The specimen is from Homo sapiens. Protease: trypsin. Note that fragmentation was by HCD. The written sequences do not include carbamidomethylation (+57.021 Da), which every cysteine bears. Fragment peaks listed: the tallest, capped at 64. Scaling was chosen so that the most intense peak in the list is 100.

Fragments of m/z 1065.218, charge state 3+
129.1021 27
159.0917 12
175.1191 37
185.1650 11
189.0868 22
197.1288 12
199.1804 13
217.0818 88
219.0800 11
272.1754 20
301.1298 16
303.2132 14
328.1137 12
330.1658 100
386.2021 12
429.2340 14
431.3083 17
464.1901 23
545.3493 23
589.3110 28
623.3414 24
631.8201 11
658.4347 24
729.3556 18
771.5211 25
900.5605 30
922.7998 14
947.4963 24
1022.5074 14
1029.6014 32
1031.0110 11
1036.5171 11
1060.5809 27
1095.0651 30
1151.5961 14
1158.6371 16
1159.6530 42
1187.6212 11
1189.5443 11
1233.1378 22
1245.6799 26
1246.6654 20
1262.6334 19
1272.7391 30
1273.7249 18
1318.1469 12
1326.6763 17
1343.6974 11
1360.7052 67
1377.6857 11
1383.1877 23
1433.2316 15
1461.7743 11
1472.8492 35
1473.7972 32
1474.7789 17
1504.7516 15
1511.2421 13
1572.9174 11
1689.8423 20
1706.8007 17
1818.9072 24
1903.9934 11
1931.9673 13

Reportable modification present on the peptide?
No modification to report.

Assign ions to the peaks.
  175.12 y1 +R
  303.21 y2 +K
  431.31 y3 +K
  545.35 y4 +N
  658.43 y5 +I
  771.52 y6 +L
  900.56 y7 +E
  1029.60 y8 +E
  1158.64 y9 +E
  1245.68 y10 +S
  623.34 y10++
  1360.71 y11 +D
  1473.80 y12 +I
  1689.84 y14 +SE
  1818.91 y15 +E
  1931.97 y16 +I
  1031.01 y17++ +E
  1095.07 y18++ +K
  1151.60 y19++ +L
  1233.14 y20++ +Y
  1383.19 y22++ +NW
  217.08 b2 +SE
  330.17 b3 +L
  429.23 b4 +V
  729.36 b6 +NW
  1262.63 b10
  631.82 b10++
  1504.75 b12 +IE
  1022.51 y17-NH3++
  189.09 a2
  301.13 NW internal
  464.19 NWY internal
  159.09 immonium W

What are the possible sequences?
- SELVNWYLKEIESEIDSEEELINKKR (confidence 99%)

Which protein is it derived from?
DNA replication licensing factor MCM6 (MCM6, Q14566), residues 746 to 771.

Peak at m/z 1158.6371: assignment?
m/z 1158.6371 is y9: the last 9 residues (EEELINKKR), charge 1+.